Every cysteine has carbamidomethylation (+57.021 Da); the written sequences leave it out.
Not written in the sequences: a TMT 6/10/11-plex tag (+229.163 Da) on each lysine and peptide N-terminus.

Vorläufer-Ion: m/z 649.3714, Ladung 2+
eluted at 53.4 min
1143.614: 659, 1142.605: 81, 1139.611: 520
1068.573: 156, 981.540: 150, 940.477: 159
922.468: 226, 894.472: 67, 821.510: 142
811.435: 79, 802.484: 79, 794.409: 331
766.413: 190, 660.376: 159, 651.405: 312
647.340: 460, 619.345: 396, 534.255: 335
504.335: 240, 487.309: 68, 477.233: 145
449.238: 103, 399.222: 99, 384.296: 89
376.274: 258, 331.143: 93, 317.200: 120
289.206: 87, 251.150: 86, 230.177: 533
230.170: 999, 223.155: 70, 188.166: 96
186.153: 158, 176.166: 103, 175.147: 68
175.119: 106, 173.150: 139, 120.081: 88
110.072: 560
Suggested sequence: SCGLFQK [99%]
Modified residues: only the fixed ones
Theoretical neutral mass: 1296.7266 Da
Error: +1.3 ppm
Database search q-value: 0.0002
Source protein: Alpha-fetoprotein (AFP, P02771)
Position in protein: 415-421
Species: Homo sapiens
Order not fixed by the main ion series: none
Fragment ions: 120.081 is immonium F; 230.170 is intact tag; 289.206 is a1; 317.200 is b1; 331.143 is CGL internal; 376.274 is y1; 449.238 is a2; 477.233 is b2; 487.309 is y2-NH3; 504.335 is y2; 534.255 is b3; 619.345 is a4; 647.340 is b4; 651.405 is y3; 766.413 is a5; 794.409 is b5; 821.510 is y5; 894.472 is a6; 922.468 is b6; 981.540 is y6

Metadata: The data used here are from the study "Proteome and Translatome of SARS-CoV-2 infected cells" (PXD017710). Derived from Homo sapiens. Recorded for this sample: run type: fraction series; material: cells; fraction: 7. Proteins were proteolysed with trypsin. How were the spectra acquired? On Q Exactive HF, using HCD.